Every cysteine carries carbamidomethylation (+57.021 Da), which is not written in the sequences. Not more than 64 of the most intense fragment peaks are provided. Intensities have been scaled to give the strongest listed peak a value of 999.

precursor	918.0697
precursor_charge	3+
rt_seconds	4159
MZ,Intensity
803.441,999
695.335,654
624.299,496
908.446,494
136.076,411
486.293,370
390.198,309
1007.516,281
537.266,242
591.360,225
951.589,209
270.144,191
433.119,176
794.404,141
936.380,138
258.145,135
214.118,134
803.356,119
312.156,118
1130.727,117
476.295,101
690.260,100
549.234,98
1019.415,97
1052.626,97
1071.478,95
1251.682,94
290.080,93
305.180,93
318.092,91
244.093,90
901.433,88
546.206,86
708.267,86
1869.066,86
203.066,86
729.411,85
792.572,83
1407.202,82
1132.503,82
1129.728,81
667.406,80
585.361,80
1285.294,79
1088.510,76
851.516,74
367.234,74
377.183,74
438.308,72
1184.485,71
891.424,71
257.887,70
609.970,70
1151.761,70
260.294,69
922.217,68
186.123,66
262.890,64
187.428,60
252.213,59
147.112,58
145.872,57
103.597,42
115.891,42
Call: TSVCEMLDTLSDDDYVNVASFNEK
Certainty: 90%
Modified residues: only the fixed ones | Elemental formula: C115H178N28O46S2 | Matched intensity: 51% | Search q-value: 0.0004 | Source protein: Voltage-dependent calcium channel subunit alpha-2/delta-2 (CACNA2D2, Q9NY47) | Residues: 312-335
Peaks accounted for: y1 147.112, y3 390.198, y4 537.266, y5 624.299, y6 695.335, y7 794.404, y8 908.446, y9 1007.516, b6 708.267, b8 936.380, y2-H2O 258.145, y8-NH3 891.424, b3-H2O 270.144, b6-H2O 690.260, b9-H2O 1019.415, b10-H2O 1132.503, internal-VN-CO 186.123, internal-SD 203.066, internal-VN 214.118, internal-NE 244.093, internal-CE 290.080, internal-SDD 318.092, internal-YVN 377.183, internal-SDDD 433.119, immonium Y 136.076

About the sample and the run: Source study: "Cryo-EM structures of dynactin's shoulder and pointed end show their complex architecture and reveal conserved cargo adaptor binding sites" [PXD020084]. Organism: Homo sapiens. Sample conditions: run type: fraction series; material: purified dynactin complex from brain; treatment: BS3 crosslinking; dose: 1.5 mM BS3; time: 2 hours crosslinking at 4 °C; extract: peptide size exclusion crosslink enrichment; fraction: SEC fraction 10. Proteins were proteolysed with trypsin. Spectra were acquired on Orbitrap Fusion Lumos.